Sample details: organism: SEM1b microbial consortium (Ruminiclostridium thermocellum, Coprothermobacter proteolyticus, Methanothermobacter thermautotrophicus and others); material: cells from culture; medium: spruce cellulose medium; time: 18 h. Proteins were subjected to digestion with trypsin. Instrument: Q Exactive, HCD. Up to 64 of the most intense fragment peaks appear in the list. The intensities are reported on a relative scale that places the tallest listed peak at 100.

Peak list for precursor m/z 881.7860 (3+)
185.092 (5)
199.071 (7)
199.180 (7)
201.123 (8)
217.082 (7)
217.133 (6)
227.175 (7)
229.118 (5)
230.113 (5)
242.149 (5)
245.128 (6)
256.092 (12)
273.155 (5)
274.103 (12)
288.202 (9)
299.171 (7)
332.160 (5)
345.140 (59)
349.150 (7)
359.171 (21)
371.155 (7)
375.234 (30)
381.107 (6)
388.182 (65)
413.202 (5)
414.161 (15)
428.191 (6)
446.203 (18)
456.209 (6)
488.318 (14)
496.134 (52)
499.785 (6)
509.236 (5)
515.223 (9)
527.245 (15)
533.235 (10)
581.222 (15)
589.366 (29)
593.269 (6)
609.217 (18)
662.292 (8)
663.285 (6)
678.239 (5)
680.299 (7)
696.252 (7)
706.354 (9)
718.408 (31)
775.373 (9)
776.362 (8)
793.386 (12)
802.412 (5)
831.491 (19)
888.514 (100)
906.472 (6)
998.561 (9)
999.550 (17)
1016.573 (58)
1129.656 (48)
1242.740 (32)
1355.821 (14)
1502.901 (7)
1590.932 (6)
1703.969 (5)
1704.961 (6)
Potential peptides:
  DTGAC(triox)ISPFNSFLLLQGLETLSLR	good
Elemental formula: C116H187N29O39S | Organism: Acetivibrio thermocellus | Observed mass: 2642.336 Da
Peaks accounted for: y8+ (888.514), b4+ (345.140), y9+ (1016.573), b5+ (496.134), y10+ (1129.656), y11+ (1242.740), y6+ (718.408), y3+ (375.234), y5+ (589.366), internal PFN (359.171), y7+ (831.491), internal SPFN (446.203), b6+ (609.217), y9-NH3+ (999.550), a6+ (581.222), y4+ (488.318), y12+ (1355.821), b3-H2O+ (256.092), b3+ (274.103), y2+ (288.202), internal PFNSFL (706.354), y9-H2O+ (998.561), internal IS (201.123), internal FNS (349.150), b2-H2O+ (199.071), internal LL-CO (199.180), y13+ (1502.901), internal LQG (299.171), b2+ (217.082), internal LL (227.175), b7+ (696.252), internal PF (245.128), internal TGAC(triox) (381.107), y9-H2O++ (499.785), internal PFNSF (593.269), y15+ 13C (1704.961), internal PF-CO (217.133), internal LQ (242.149), internal TGA (230.113), internal SP (185.092), internal SPF (332.160), y15+ (1703.969), b7-H2O+ (678.239)